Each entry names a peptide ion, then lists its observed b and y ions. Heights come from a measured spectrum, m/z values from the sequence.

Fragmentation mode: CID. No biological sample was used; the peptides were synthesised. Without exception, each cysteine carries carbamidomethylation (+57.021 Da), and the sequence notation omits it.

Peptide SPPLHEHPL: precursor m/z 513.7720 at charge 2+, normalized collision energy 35
185.092	16	b2
229.155	57	y2
248.132	1	y4++
282.145	7	b3
316.661	7	y5++
366.214	8	y3
373.203	2	y6++
395.229	14	b4
399.698	10	b7++
421.730	100	y7++
448.225	17	b8++
470.256	50	y8++
495.256	51	y4
532.288	12	b5
632.315	25	y5
661.330	6	b6
745.399	11	y6
798.389	67	b7
842.452	92	y7
939.505	1	y8

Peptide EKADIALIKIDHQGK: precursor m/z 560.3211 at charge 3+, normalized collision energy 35
165.095	1	b3++
204.134	1	y2
235.130	1	y4++
258.145	1	b2
279.150	1	b5++
329.182	1	b3
332.193	3	y3
349.185	3	y6++
371.211	1	b7++
413.233	7	y7++
444.209	1	b4
469.252	17	y4
469.775	17	y8++
526.317	5	y9++
548.342	100	b10++
561.835	2	y10++
584.279	7	y5
605.856	2	b11++
618.377	12	y11++
628.330	1	b6
674.385	1	b12++
675.891	10	y12++
697.363	15	y6
711.409	74	y13++
738.414	2	b13++
741.414	1	b7
766.925	5	b14++
775.457	1	y14++
825.458	6	y7
854.498	1	b8
938.542	1	y8
982.593	1	b9
1051.626	1	y9
1095.677	1	b10
1122.663	1	y10
1210.704	1	b11
1235.747	1	y11
1347.763	1	b12

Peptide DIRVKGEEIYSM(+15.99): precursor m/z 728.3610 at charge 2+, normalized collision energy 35
229.118	1	b2
253.085	14	y2
335.206	3	b6++
385.219	8	b3
416.149	21	y3
464.248	2	b8++
484.288	5	b4
520.790	5	b9++
529.233	6	y4
536.255	6	y9++
602.322	16	b10++
612.383	21	b5
614.306	9	y10++
645.838	18	b11++
658.275	4	y5
670.848	100	y11++
787.318	1	y6
798.447	14	b7
844.339	8	y7
927.489	21	b8
972.434	5	y8
1040.573	48	b9
1071.503	3	y9
1203.637	36	b10
1227.604	1	y10
1290.669	6	b11

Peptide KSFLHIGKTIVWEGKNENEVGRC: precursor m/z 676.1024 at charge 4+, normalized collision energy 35
205.120	1	b5+++
216.134	2	b2
242.815	4	b6+++
246.123	1	y4++
261.822	1	b7+++
307.176	1	b5++
335.150	2	y2
338.203	2	b9+++
363.203	2	b3
369.173	4	y9+++
375.897	2	b10+++
388.181	2	y10+++
392.171	21	y3
392.229	21	b7++
431.195	4	y11+++
432.187	2	y7++
456.277	22	b8++
476.287	7	b4
489.209	9	y8++
491.239	25	y4
493.221	7	y12+++
506.801	7	b9++
526.244	3	y13+++
553.256	5	y9++
563.343	23	b10++
563.939	27	y14+++
575.666	6	b15+++
581.767	29	y10++
597.621	10	y15+++
612.877	38	b11++
613.346	59	b5
613.681	59	b16+++
620.282	20	y5
640.320	22	y16+++
646.288	24	y11++
656.695	5	b17+++
659.327	30	y17+++
694.709	3	b18+++
697.021	19	y18+++
705.916	15	b12++
726.430	23	b6
734.325	18	y6
737.723	13	b19+++
739.328	100	y12++
742.708	26	y19+++
770.438	33	b13++
770.746	33	b20+++
780.402	24	y20+++
783.451	11	b7
788.862	91	y13++
789.753	43	b21+++
829.425	23	y21+++
841.787	9	b22+++
845.404	25	y14++
862.996	20	b15++
863.368	20	y7
895.928	36	y15++
911.546	12	b8
977.411	17	y8
984.539	7	b17++
988.486	17	y17++
1012.594	8	b9
1041.560	1	b18++
1045.028	4	y18++
1105.505	2	y9
1106.081	2	b19++
1113.558	3	y19++
1125.678	3	b10
1155.616	2	b20++
1162.527	6	y10
1224.746	6	b11
1243.634	1	y21++
1287.150	1	y22++
1291.570	1	y11
1410.826	1	b12
1477.649	1	y12
1576.717	1	y13
1596.890	1	b14

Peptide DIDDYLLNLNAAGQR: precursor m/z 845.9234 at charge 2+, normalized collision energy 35
303.178	4	y2
344.145	3	b3
360.199	38	y3
365.204	1	y7++
422.225	1	y8++
431.236	41	y4
459.172	8	b4
502.273	42	y5
535.309	1	y10++
616.316	100	y6
622.235	22	b5
674.354	2	y12++
729.400	48	y7
731.868	6	y13++
735.320	57	b6
788.410	3	y14++
848.404	3	b7
956.527	82	y9
962.447	17	b8
1069.611	39	y10
1075.531	56	b9
1189.573	17	b10
1232.675	7	y11
1260.611	31	b11
1331.648	30	b12
1347.702	3	y12
1388.669	4	b13
1462.729	1	y13
1516.728	8	b14

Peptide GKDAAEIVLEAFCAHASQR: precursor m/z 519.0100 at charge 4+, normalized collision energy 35
152.092	1	y2++
175.119	1	y1
186.124	6	b2
200.107	1	y5+++
222.116	1	b5++
231.127	1	y4++
277.129	1	y7+++
286.637	1	b6++
299.656	5	y5++
301.151	1	b3
303.178	1	y2
326.152	3	y8+++
335.175	5	y6++
343.179	9	b7++
349.831	2	y9+++
372.188	2	b4
390.210	3	y3
392.714	45	b8++
392.845	45	y10+++
415.190	13	y7++
430.540	77	y11+++
443.225	6	b5
449.256	46	b9++
461.247	6	y4
463.563	33	y12+++
488.725	100	y8++
501.258	28	y13+++
524.243	16	y9++
544.272	2	y14+++
549.295	21	b11++
572.267	10	b6
588.764	100	y10++
590.954	1	b17+++
591.630	1	y16+++
598.306	7	y5
622.830	4	b12++
645.306	75	y11++
669.343	5	y6
672.670	2	y18+++
685.352	26	b7
694.841	22	y12++
702.845	2	b13++
738.364	1	b14++
751.383	2	y13++
784.420	28	b8
829.373	2	y7
842.412	1	b16++
851.422	1	y15++
897.504	4	b9
976.442	1	y8
1008.502	1	y18++
1026.547	1	b10
1047.479	1	y9
1097.584	1	b11

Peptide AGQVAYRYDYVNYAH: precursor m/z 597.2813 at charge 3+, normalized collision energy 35
227.114	1	y2
252.614	1	y4++
257.124	12	b3
302.148	1	y5++
356.193	9	b4
373.701	3	b7++
383.680	3	y6++
390.177	2	y3
427.230	11	b5
441.193	1	y7++
455.233	3	b8++
504.220	19	y4
512.746	7	b9++
522.725	1	y8++
590.293	1	b6
594.278	1	b10++
600.775	1	y9++
603.289	6	y5
643.812	5	b11++
682.307	71	y10++
700.833	1	b12++
717.826	68	y11++
746.394	2	b7
766.352	10	y6
767.360	100	y12++
782.365	2	b13++
831.389	6	y13++
859.900	5	y14++
881.379	4	y7
909.458	1	b8
1024.485	3	b9
1044.442	3	y8
1187.548	2	b10
1286.616	1	b11
1400.659	1	b12
1563.723	1	b13

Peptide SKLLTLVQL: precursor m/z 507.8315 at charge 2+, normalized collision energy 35
216.134	9	b2
260.160	30	y2
272.179	1	b5++
329.218	4	b3
359.229	22	y3
378.255	6	b7++
442.284	100	b8++
442.302	100	b4
464.315	1	y8++
472.313	19	y4
543.350	23	b5
573.361	55	y5
656.434	28	b6
686.445	4	y6
755.503	64	b7
799.529	11	y7
883.561	21	b8
927.624	1	y8

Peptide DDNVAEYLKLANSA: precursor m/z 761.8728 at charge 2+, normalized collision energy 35
231.061	1	b2
291.130	19	y3
345.104	11	b3
362.167	3	y4
440.250	1	y8++
444.173	20	b4
475.251	15	y5
515.210	13	b5
524.751	1	b9++
540.290	1	y10++
581.293	4	b10++
603.346	71	y6
616.812	11	b11++
644.252	23	b6
646.846	1	y12++
673.833	17	b12++
704.359	2	y13++
716.430	37	y7
717.349	96	b13++
807.316	18	b7
879.493	43	y8
920.400	55	b8
1008.536	30	y9
1048.495	16	b9
1079.573	54	y10
1161.579	22	b10
1178.642	3	y11
1232.616	100	b11
1292.684	1	y12
1346.659	11	b12

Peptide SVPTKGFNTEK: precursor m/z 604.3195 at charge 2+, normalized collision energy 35
187.108	7	b2
257.155	1	b5++
276.155	2	y2
284.160	1	b3
285.666	1	b6++
319.661	1	y5++
348.172	1	y6++
359.200	1	b7++
377.203	4	y3
385.208	2	b4
412.219	18	y7++
416.222	1	b8++
462.743	16	y8++
466.745	1	b9++
491.246	6	y4
531.267	3	b10++
560.803	7	y10++
570.325	2	b6
638.314	8	y5
695.336	86	y6
717.393	2	b7
823.431	36	y7
831.436	2	b8
924.479	17	y8
932.484	1	b9
1021.531	100	y9
1061.526	5	b10

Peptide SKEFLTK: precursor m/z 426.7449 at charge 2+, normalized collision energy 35
147.113	5	y1
216.134	15	b2
248.160	7	y2
303.168	9	b5++
319.181	1	y5++
345.177	7	b3
353.692	1	b6++
361.245	6	y3
383.229	12	y6++
492.245	3	b4
508.313	21	y4
605.329	6	b5
637.356	100	y5
706.377	8	b6
765.451	1	y6